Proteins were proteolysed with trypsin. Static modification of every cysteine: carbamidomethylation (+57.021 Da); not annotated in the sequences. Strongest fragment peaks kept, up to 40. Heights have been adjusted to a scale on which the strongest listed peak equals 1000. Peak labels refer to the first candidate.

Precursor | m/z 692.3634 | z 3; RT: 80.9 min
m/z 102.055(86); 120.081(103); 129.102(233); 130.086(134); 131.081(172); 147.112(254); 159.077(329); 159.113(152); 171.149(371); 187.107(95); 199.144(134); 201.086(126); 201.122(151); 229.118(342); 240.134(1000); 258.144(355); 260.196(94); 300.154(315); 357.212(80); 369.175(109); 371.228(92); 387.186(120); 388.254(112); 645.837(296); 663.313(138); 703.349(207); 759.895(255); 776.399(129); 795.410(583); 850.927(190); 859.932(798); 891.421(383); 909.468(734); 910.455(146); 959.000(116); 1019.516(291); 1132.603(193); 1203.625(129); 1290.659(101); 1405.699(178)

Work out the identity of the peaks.
mz,ion
147.112,y1
260.196,y2
388.254,y3
663.313,y5
776.399,y6
891.421,y7
1019.516,y8
1132.603,y9
1203.625,y10
1290.659,y11
645.837,y11++
1405.699,y12
703.349,y12++
759.895,y13++
795.410,y14++
859.932,y15++
909.468,y16++
959.000,y17++
159.077,b2
258.144,b3
357.212,b4
129.102,y1-H2O
130.086,y1-NH3
371.228,y3-NH3
850.927,y15-H2O++
240.134,b3-H2O
131.081,a2
159.113,int SV-CO
171.149,int VV-CO
187.107,int SV
199.144,int VV
201.086,int EA
201.122,int VE-CO
229.118,int VE
300.154,int VEA
387.186,int ALDS
102.055,imm(E)

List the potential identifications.
  ASVVEALDSALKDICDQIK - 99%

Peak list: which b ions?
b2, b3 and b4.

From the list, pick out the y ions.
y1, y2, y3, y5, y6, y7, y8, y9, y10, y11, y12, y13, y14, y15, y16 and y17.

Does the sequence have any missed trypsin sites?
The peptide has 1, after K12.